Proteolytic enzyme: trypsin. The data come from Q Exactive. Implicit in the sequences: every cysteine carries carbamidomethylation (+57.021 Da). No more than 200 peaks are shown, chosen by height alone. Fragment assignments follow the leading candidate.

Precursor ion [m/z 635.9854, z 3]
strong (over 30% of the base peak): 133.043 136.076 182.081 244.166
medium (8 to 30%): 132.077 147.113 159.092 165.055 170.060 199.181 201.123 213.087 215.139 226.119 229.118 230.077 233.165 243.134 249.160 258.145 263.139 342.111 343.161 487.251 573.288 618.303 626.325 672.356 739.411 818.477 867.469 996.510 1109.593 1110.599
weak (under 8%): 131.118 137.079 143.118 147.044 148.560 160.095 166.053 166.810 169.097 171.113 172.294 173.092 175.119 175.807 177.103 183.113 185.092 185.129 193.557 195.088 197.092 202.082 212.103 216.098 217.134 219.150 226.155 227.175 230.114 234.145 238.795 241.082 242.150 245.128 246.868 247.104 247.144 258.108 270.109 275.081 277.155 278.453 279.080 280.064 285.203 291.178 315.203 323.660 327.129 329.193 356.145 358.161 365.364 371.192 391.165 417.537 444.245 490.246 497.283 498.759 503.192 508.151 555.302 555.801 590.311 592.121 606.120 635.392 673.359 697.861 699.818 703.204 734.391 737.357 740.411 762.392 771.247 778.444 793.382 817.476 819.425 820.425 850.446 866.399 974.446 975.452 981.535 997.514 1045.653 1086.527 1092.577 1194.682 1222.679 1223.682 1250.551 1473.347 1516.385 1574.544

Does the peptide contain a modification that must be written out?
None.

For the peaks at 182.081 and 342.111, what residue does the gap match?
The gap equals 160.030 and corresponds to cysteine (C) with carbamidomethylation, which has a residue mass of 160.031.

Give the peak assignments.
136.076: immonium Y, 182.081: y1, 133.043: immonium C(cam), 342.111: y2, 343.161: int(LDN), 996.510: b8, 867.469: b7, 626.325: b5, 1109.593: b9, 739.411: b6, 1110.599: b9 13C, 1222.679: b10, 497.283: b4, 285.203: b2, 555.302: b9++, 490.246: b8-NH3++, 498.759: b8++, 137.079: immonium Y 13C, 997.514: b8 13C, 371.192: int(EIQ), 1194.682: a10, 503.192: int(LDNC), 555.801: b9++ 13C, 358.161: int(DEI), 1223.682: b10 13C, 850.446: b7-NH3, 1092.577: b9-NH3, 740.411: b6 13C

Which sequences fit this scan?
RKPDEIQELILDNCY
Match probability: 99%

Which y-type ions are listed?
y1 and y2.

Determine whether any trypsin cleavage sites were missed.
Number missed: 1, directly after R1.

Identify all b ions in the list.
b2, b4, b5, b6, b7, b8, b9 and b10.